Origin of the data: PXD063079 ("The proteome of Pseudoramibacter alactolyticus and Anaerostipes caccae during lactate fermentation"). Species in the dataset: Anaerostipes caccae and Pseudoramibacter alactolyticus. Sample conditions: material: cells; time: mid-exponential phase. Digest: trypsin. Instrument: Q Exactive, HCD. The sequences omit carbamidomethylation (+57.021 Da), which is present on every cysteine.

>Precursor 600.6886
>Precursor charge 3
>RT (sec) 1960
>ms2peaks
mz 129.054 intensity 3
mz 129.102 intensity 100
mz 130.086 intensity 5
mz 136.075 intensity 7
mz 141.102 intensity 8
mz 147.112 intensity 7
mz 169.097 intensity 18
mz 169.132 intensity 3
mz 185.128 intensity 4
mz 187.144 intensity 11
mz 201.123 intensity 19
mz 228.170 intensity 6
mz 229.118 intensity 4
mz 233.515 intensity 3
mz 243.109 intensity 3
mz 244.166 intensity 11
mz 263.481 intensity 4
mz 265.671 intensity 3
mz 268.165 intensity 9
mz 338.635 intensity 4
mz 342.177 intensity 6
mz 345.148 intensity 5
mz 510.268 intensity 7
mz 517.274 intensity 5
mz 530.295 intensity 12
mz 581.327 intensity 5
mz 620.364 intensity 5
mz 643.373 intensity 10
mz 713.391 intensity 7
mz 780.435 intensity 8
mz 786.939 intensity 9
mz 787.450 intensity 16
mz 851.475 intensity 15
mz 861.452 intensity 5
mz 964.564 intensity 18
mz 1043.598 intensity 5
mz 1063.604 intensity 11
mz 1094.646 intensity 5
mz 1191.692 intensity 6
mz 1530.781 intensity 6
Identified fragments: y1 +K at 147.112; y2 +P at 244.166; y5 +ANT at 530.295; y6 +I at 643.373; y7 +H at 780.435; y8 +A at 851.475; y9 +L at 964.564; y11 +QV at 1191.692; y15++ at 786.939; b2 +VK at 228.170; y1-H2O at 129.102; y1-NH3 at 130.086; int. PAV at 268.165; int. VNQ at 342.177; int. PAVNQ at 510.268
Best candidate: VKPAVNQVLAHIANTPK
Confidence: high
Modifications: none; Formula: C81H138N24O22; Calculated mass: 1799.0418 Da; Precursor error: +1.2 ppm; Explained intensity: 57%; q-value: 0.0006; Species: Pseudoramibacter alactolyticus; Precursor neutral mass: 1799.044 Da; Order taken from the database: V1-K2, P3-N6, Q7-V8, A13-T15